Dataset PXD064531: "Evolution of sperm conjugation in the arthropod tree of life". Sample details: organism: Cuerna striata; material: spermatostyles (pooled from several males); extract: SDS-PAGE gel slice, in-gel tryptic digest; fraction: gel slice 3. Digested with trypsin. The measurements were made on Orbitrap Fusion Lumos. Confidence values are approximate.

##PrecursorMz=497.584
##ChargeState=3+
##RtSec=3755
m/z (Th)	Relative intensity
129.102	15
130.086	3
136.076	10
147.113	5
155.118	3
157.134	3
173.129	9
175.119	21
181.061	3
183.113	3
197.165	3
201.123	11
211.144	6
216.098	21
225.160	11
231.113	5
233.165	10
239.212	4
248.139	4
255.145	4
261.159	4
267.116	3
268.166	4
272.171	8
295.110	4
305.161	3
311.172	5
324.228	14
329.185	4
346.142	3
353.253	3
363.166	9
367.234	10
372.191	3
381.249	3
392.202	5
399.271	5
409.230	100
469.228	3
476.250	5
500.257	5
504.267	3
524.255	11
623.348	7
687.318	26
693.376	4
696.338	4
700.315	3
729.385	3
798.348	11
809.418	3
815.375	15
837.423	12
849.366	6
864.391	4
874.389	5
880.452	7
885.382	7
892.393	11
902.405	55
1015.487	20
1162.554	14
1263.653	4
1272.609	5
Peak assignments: y1 +R (175.119), y3 +PH (409.230), y4 +D (524.255), y5 +Y (687.318), y6 +Q (815.375), y7 +S (902.405), y8 +L (1015.487), y9 +F (1162.554), b2 +LS (201.123), b3 +Q (329.185), b4 +F (476.250), y3-17 (392.202), y6-17 (798.348), y7-17 (885.382), y10-18 (1272.609), b2-18 (183.113), b3-18 (311.172), a2 (173.129), int(SQ) (216.098), int(FL-28) (233.165), int(FL) (261.159), int(SQF) (363.166), imm. Y (136.076)
Peptide matches:
- LSQFLSQYDPHR | 0.99
PTMs: none
Chemical formula: C67H99N19O20
Calculated mass: 1489.7314 Da
Backbone bonds with an ion: 9 of 11
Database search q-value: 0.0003
From protein: EF-hand domain-containing protein (g.40042, A0A1B6FG69)
Location: 199-210
Neutral mass: 1489.730 Da